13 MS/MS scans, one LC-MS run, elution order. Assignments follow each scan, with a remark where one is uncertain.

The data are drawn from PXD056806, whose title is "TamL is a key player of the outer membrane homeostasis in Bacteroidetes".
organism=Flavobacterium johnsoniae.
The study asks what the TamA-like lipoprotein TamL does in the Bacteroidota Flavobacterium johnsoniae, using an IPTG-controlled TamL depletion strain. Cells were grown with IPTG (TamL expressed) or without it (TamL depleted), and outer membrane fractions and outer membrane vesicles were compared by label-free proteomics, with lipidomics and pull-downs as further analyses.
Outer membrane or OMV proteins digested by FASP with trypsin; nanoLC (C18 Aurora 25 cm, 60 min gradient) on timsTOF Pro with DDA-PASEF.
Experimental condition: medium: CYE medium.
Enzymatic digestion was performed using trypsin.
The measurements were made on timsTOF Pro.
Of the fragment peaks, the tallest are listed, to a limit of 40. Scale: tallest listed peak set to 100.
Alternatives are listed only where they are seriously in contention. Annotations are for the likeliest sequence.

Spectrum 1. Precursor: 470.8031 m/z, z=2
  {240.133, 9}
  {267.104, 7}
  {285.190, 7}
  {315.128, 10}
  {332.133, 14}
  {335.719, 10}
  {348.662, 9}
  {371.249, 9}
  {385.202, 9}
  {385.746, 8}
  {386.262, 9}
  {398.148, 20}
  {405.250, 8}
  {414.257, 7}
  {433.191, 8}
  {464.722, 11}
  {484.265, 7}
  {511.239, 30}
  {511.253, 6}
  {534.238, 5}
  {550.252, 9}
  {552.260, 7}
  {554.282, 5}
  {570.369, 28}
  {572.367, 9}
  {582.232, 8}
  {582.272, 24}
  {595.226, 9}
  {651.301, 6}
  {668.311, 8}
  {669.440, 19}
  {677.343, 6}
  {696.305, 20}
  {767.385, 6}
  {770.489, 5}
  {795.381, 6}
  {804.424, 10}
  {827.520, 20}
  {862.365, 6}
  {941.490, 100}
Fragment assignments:
- 570.369: y5
- 669.440: y6 +V
- 770.489: y7 +T
- 385.746: y7++
- 827.520: y8 +G
- 414.257: y8++
- 405.250: y8-H2O++
Interpretation: IGTVGKPIR
Confidence in the match: almost certain, 99%
Mass error: +5.4 ppm
Share of listed intensity explained: 18%
Bond coverage: 4 of 8
Residues whose order the peaks leave open: G5-R9
Further peaks fit a co-eluting peptide: HEMLANVK, charge 2, m/z 471.25; its peaks: b3 398.148, b5 582.272, b7 795.381, y7 804.424

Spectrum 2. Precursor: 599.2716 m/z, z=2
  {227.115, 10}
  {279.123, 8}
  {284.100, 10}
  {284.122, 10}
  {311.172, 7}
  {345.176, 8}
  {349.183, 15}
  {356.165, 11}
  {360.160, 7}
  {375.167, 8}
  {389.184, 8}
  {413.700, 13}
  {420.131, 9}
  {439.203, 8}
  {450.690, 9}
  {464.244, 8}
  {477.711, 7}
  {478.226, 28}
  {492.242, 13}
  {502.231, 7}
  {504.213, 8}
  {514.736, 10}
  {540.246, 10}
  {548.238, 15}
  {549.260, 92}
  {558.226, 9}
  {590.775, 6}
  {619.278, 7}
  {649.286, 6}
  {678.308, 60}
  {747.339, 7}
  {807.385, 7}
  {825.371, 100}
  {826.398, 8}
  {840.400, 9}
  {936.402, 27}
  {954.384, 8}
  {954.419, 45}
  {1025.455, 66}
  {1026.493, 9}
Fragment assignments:
- 349.183: y3 +SSR
- 478.226: y4 +E
- 549.260: y5 +A
- 678.308: y6 +E
- 825.371: y7 +F
- 954.419: y8 +E
- 477.711: y8++
- 1025.455: y9 +A
- 649.286: b6
- 936.402: b9 +AES
- 502.231: b5-H2O
Interpretation: TAAEFEAESSR
Confidence in the match: almost certain, 99%
Mass error: -1.9 ppm
Share of listed intensity explained: 64%
Bond coverage: 8 of 10
Residues whose order the peaks leave open: T1-A2, S10-R11

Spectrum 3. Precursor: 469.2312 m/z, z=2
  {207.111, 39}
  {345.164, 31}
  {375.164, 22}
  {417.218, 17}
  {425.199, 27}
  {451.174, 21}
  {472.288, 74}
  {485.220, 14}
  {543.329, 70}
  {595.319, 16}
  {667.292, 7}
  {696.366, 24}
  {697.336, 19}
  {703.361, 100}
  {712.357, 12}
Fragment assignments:
- 472.288: y4
- 543.329: y5 +A
- 703.361: y6 +C(cam)
- 425.199: y7-NH3++
- 207.111: a2
Interpretation: AYC(cam)ALSPR
Confidence in the match: highly likely, 90%
Mass error: -0.9 ppm
Share of listed intensity explained: 63%
Bond coverage: 3 of 7
Residues whose order the peaks leave open: A1-Y2, L5-R8

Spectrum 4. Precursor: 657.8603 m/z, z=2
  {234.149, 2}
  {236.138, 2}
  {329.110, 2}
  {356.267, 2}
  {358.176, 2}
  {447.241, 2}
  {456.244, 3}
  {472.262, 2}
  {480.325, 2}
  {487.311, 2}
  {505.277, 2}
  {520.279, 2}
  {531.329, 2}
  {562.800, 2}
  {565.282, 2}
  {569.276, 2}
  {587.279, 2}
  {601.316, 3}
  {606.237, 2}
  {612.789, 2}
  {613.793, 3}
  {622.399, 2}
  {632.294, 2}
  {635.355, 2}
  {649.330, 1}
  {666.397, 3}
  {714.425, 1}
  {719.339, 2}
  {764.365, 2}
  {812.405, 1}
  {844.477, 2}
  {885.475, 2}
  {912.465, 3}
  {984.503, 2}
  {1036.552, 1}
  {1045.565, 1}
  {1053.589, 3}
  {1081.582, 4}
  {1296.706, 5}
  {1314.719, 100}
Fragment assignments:
- 234.149: y2 +SK
- 649.330: y6
- 764.365: y7 +D
- 601.316: y11++
- 480.325: b4
- 666.397: b6 +AD
- 456.244: b8++ +MN
- 1081.582: b10 +AV
- 447.241: b8-H2O++
- 1053.589: a10
- 1314.719: precursor
Interpretation: IRPLADMNAVSK
Confidence in the match: highly likely, 90%
Mass error: -4.9 ppm
Share of listed intensity explained: 69%
Bond coverage: 6 of 11
Residues whose order the peaks leave open: R2-L4, M7-N8, A9-V10, S11-K12

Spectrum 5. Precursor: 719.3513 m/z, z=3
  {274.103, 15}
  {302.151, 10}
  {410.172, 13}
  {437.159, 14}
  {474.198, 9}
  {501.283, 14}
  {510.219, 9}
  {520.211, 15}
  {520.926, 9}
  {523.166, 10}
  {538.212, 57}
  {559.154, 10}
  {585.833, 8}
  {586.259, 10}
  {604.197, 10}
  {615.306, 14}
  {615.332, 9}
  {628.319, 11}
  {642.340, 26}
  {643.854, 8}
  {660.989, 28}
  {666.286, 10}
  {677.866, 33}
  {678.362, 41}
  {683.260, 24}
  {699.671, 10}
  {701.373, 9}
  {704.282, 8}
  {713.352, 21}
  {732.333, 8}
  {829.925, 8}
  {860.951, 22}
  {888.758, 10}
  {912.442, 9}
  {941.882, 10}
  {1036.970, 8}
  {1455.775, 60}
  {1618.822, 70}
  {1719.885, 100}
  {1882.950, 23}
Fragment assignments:
- 501.283: y5
- 615.332: y6 +N
- 642.340: y12++
- 677.866: y13++ +A
- 1455.775: y14 +T
- 1618.822: y15 +Y
- 1719.885: y16 +T
- 1882.950: y17 +Y
- 628.319: y17+++
- 274.103: b3 +GTD
- 437.159: b4 +Y
- 538.212: b5 +T
- 912.442: b17++
- 520.211: b5-H2O
- 683.260: b6-H2O
- 510.219: a5
- 713.352: precursor-H2O+++
- 678.362: y13++ M+1
Interpretation: GTDYTYTADGQRVINPATGR
Confidence in the match: highly likely, 90%
Mass error: +1.2 ppm
Share of listed intensity explained: 69%
Bond coverage: 9 of 19
Residues whose order the peaks leave open: G1-D3, D9-I14, P16-A17, T18-R20

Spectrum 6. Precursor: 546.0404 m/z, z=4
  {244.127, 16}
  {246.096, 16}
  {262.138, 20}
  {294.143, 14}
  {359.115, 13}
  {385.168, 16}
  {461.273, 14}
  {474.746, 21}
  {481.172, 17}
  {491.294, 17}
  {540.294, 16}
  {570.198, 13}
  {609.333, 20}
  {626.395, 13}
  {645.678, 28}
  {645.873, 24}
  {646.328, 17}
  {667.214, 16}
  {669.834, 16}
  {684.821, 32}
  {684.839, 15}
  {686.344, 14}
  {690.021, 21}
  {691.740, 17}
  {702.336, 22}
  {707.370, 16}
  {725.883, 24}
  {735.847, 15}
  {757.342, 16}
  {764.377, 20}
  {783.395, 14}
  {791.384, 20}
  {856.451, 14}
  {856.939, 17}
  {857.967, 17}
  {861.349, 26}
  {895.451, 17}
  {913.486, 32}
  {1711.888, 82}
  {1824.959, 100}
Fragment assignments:
- 262.138: y2 +DK
- 491.294: y8++
- 764.377: y12++
- 1711.888: y14 +IA
- 856.451: y14++
- 1824.959: y15 +I
- 690.021: y17+++ +DQ
- 244.127: y2-H2O
- 540.294: y9-NH3++
- 791.384: y13-NH3++
Interpretation: IDQIIADC(cam)RDDKIILHDK
Confidence in the match: highly likely, 90%
Mass error: +3.0 ppm
Share of listed intensity explained: 37%
Bond coverage: 6 of 17
Residues whose order the peaks leave open: D2-Q3, I5-A6, D7-D10, D11-H16, D17-K18

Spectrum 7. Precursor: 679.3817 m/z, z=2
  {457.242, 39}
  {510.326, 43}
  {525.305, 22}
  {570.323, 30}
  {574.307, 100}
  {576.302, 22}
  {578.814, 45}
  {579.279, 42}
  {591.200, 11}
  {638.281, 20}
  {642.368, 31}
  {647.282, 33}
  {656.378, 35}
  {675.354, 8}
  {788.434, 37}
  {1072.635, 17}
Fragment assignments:
- 574.307: y5
- 675.354: y6 +T
- 788.434: y7 +I
- 457.242: b5
- 570.323: b6 +I
- 578.814: y11-NH3++
Interpretation: AIQSGIITPQAMK
Confidence in the match: highly likely, 90%
Mass error: +3.9 ppm
Share of listed intensity explained: 49%
Bond coverage: 4 of 12
Residues whose order the peaks leave open: A1-G5, P9-K13

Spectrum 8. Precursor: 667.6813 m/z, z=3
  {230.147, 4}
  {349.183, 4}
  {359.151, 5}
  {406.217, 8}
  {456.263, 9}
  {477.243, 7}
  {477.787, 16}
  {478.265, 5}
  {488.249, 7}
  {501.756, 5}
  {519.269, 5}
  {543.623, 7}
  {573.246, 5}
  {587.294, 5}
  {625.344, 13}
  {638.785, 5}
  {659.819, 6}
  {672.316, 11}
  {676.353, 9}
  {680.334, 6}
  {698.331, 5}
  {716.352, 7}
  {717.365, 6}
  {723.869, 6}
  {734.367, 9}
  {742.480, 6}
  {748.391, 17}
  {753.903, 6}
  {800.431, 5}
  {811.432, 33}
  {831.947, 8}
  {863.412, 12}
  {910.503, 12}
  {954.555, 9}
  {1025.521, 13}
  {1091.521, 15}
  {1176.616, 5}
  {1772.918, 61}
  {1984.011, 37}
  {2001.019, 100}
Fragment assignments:
- 811.432: y6
- 406.217: y6++
- 910.503: y7 +V
- 1025.521: y8 +D
- 1772.918: y14
- 477.243: b4
- 734.367: b6 +KE
- 863.412: b7 +E
- 1091.521: b9 +LD
- 349.183: y5-NH3++
- 753.903: y12-H2O++
- 716.352: b6-H2O
- 587.294: b10-NH3++
- 2001.019: precursor
Interpretation: EVFTKEELDVPKEYFK
Confidence in the match: highly likely, 90%
Mass error: +3.9 ppm
Share of listed intensity explained: 57%
Bond coverage: 7 of 15
Residues whose order the peaks leave open: E1-V2, F3-T4, K5-E6, P11-K16

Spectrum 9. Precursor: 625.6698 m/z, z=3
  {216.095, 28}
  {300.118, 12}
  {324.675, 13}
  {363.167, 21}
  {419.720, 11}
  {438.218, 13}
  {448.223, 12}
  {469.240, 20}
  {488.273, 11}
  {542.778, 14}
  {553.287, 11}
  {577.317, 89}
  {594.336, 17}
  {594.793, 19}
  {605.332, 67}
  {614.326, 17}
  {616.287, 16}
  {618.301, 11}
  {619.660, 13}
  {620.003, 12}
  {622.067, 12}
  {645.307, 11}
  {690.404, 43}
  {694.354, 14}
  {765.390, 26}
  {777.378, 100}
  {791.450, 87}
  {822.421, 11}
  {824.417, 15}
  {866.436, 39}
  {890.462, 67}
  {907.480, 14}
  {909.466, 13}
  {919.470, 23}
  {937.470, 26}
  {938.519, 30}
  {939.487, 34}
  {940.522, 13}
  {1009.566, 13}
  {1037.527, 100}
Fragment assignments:
- 577.317: y5
- 690.404: y6 +I
- 791.450: y7 +T
- 938.519: y8 +F
- 1009.566: y9 +A
- 694.354: b6
- 765.390: b7 +A
- 866.436: b8 +T
- 937.470: b9 +A
- 469.240: b9++
- 542.778: b10++ +F
- 919.470: b9-H2O
- 619.660: precursor-H2O+++
Interpretation: AKDHLEATAFTITDTLK
Confidence in the match: highly likely, 90%
Mass error: +4.8 ppm
Share of listed intensity explained: 39%
Bond coverage: 7 of 16
Residues whose order the peaks leave open: A1-E6, T13-K17

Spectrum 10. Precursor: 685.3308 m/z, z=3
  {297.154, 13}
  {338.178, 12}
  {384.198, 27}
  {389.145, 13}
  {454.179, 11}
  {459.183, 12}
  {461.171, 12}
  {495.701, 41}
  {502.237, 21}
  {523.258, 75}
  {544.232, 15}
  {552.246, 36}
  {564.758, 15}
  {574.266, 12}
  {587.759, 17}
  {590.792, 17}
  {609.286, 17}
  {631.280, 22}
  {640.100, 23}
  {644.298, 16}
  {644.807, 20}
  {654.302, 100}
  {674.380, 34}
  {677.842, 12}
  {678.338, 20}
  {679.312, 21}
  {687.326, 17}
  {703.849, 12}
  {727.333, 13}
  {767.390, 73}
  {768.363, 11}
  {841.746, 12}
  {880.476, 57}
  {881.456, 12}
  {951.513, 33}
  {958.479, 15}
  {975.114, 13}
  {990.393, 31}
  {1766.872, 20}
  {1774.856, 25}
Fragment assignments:
- 338.178: y2 +YR
- 523.258: y4 +NA
- 654.302: y5 +M
- 767.390: y6 +L
- 384.198: y6++
- 880.476: y7 +L
- 951.513: y8 +A
- 1766.872: y15
- 459.183: b5
- 990.393: b9
- 495.701: b9++
- 552.246: b10++ +L
- 587.759: b11++ +A
- 644.298: b12++ +L
Interpretation: ASEGNKDC(cam)QLALLMNAYR
Confidence in the match: almost certain, 99%
Mass error: -0.7 ppm
Share of listed intensity explained: 56%
Bond coverage: 9 of 17
Residues whose order the peaks leave open: A1-E3, G4-N5, K6-Q9, N15-A16, Y17-R18

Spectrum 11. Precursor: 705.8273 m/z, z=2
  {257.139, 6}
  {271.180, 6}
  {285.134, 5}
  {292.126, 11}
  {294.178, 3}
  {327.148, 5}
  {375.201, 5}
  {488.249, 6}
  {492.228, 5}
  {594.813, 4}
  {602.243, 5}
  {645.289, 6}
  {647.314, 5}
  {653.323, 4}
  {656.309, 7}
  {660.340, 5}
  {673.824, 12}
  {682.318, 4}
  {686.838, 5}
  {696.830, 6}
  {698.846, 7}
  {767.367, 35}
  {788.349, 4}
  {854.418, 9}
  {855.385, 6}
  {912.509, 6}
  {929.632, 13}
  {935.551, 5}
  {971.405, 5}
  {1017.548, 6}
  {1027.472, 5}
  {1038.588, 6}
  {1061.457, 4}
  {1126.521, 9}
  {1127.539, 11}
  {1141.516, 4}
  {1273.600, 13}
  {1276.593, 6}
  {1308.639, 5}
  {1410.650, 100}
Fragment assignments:
- 294.178: y2 +FK
- 767.367: y6
- 1027.472: y8 +ME
- 1126.521: y9 +V
- 1273.600: y10 +F
- 285.134: b2 +HF
- 855.385: b7
- 327.148: y5-NH3++
- 257.139: a2
- 696.830: precursor-H2O++
- 1410.650: precursor
Interpretation: HFVMEPNDFFK
Confidence in the match: almost certain, 99%
Mass error: -2.7 ppm
Share of listed intensity explained: 52%
Bond coverage: 6 of 10
Residues whose order the peaks leave open: M4-E5, P6-N7, D8-F9, F10-K11

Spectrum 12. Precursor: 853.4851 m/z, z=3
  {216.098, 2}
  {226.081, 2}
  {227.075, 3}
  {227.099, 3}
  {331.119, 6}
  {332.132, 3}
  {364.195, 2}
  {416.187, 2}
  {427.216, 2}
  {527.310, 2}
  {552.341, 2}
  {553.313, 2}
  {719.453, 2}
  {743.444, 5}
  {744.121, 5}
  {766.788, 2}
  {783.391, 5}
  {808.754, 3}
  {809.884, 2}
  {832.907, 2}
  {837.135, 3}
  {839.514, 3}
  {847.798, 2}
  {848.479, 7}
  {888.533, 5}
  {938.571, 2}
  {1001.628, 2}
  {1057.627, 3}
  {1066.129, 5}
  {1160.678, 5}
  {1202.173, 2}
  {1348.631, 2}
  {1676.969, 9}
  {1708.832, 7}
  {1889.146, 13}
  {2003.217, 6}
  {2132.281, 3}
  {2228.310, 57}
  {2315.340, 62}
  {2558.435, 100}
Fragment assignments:
- 1676.969: y14
- 888.533: y15++ +V
- 1889.146: y16 +L
- 1001.628: y17++ +I
- 1066.129: y18++ +E
- 2228.310: y19 +P
- 743.444: y19+++
- 2315.340: y20 +S
- 331.119: b3 +NES
- 783.391: b7
- 1057.627: y18-NH3++
- 226.081: b2-H2O
- 216.098: a2
- 847.798: precursor-NH3+++
- 2558.435: precursor
- 427.216: int(SPEI)
- 552.341: int(PEILV)
Interpretation: NESPEILVNEPLRIEALKPIQR
Confidence in the match: highly likely, 90%
Mass error: +4.2 ppm
Share of listed intensity explained: 80%
Bond coverage: 7 of 21
Residues whose order the peaks leave open: N1-E2, N9-R22

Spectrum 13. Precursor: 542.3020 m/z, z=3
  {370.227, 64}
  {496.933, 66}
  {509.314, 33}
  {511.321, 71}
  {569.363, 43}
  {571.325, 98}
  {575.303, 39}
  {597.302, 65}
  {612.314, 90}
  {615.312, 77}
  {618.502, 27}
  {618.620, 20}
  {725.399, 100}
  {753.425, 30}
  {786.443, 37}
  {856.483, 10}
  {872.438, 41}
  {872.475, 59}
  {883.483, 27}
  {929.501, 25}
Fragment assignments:
- 612.314: y5
- 725.399: y6 +L
- 872.475: y7 +F
- 753.425: b7
- 883.483: b8-NH3
Interpretation: IQNLVNAFLENPPR
Confidence in the match: about even, 60%